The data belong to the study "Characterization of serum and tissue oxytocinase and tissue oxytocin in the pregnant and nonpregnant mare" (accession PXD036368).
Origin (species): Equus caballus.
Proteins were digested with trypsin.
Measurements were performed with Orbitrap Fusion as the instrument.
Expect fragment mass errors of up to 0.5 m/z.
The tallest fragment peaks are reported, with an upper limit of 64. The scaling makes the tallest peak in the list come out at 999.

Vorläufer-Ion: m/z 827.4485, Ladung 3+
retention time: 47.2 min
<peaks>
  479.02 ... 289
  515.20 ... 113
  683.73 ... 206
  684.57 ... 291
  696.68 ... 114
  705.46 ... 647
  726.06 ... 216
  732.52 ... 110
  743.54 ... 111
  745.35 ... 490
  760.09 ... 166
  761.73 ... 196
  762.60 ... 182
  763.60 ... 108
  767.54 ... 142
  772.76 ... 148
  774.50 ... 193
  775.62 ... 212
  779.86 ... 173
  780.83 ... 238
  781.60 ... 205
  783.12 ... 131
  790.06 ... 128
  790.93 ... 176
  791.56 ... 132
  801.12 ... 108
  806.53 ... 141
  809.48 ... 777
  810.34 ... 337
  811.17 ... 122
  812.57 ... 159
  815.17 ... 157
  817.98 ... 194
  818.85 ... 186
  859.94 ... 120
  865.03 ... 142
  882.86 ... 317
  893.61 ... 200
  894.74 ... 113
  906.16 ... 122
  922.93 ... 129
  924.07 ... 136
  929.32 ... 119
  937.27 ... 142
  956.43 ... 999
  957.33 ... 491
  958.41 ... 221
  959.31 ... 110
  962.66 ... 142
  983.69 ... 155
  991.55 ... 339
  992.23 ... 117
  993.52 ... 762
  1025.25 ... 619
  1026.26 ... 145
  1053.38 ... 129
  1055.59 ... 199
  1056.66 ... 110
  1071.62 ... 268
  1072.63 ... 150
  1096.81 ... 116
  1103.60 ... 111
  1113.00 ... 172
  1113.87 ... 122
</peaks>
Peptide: VGVDGAAFLQIPAEGVPAYISLHR
P(correct): 0.90
Modifications: none
Precursor mass error: +0.5 ppm
Backbone bonds with an ion: 5 of 23
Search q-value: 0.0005
Residues whose order the peaks leave open: V1-V3, D4-A6, A7-F8, L9-I11, P12-V16, P17-R24
Peaks accounted for:
m/z 956.43: y8
m/z 705.46: y13++
m/z 957.33: y8 isotope
m/z 991.55: y18++
m/z 882.86: y16++
m/z 1071.62: b11
m/z 1055.59: y9 or y20++
m/z 1113.00: y21++
m/z 1072.63: b11 isotope